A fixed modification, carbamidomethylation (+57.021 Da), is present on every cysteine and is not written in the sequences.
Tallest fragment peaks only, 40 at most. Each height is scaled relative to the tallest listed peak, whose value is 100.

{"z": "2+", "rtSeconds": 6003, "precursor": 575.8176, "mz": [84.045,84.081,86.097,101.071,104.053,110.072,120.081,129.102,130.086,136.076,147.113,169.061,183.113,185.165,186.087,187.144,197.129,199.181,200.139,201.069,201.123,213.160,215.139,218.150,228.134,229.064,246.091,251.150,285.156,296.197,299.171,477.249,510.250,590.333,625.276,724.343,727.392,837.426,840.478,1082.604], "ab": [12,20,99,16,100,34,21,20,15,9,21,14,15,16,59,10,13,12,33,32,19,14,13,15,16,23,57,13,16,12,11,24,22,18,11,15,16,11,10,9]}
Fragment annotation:
- y4, 510.250
- y5 +D, 625.276
- y6 +V, 724.343
- y7 +L, 837.426
- b2 +LT, 215.139
- b2-H2O, 197.129
- b3-H2O, 296.197
- a2, 187.144
- imm(L/I), 86.097
- imm(M), 104.053
- imm(F), 120.081
Assignment: LTVLVDMFGR
Assignment confidence: 99%
Modifications: none
Theoretical neutral mass: 1149.6216 Da
Precursor error: -0.8 ppm
Intensity explained: 36%
Backbone bonds with an ion: 5 of 9
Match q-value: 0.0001
Taxon: Staphylococcus aureus
Precursor neutral mass: 1149.621 Da
Residues whose order the peaks leave open: L1-T2, M7-R10
Probable co-eluting peptide: MNIGQVLELHLGMAAK [z=3] - y1 147.113, y2 218.150, b2 246.091, y5 477.249, y6 590.333, y7 727.392, y8 840.478, y10 1082.604

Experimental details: Sample source (organism): Staphylococcus aureus. Experimental condition: strain: SA191REV (sequence type 239); material: cells; medium: LB. Peptides were produced with trypsin as the protease. The instrument was Q Exactive HF.